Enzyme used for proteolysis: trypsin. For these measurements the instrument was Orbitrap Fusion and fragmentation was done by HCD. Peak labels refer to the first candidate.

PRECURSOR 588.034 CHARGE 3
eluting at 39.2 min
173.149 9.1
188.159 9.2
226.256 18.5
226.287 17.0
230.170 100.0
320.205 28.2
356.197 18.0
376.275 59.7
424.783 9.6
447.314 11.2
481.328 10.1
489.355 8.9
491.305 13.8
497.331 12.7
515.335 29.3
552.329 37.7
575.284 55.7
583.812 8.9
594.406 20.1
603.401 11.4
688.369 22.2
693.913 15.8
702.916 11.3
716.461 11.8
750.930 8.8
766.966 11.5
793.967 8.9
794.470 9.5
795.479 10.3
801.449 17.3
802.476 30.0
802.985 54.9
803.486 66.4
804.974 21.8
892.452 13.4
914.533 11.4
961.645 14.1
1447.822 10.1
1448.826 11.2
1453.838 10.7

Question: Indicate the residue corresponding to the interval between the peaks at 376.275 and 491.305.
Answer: The observed gap, 115.030, agrees with the residue mass of aspartate (D), 115.027.

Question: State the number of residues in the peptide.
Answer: 9 residues long.

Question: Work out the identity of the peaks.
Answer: intact tag 230.17, y1 376.28, b3 575.28, b4 688.37, y6++ 594.41, b5 801.45, b8++ 693.91, y4 961.65, y2 491.31, b6 914.53, y4++ 481.33, y3++ 424.78

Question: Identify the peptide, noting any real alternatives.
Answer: (tmt)-TEDIIIK(tmt)DK(tmt) - firm

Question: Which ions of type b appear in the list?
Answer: b3, b4, b5, b6 and b8.

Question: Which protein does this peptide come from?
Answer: Leucine--tRNA ligase, cytoplasmic (LARS1, Q9P2J5), residues 131 to 139.

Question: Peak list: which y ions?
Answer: y1, y2, y3, y4 and y6.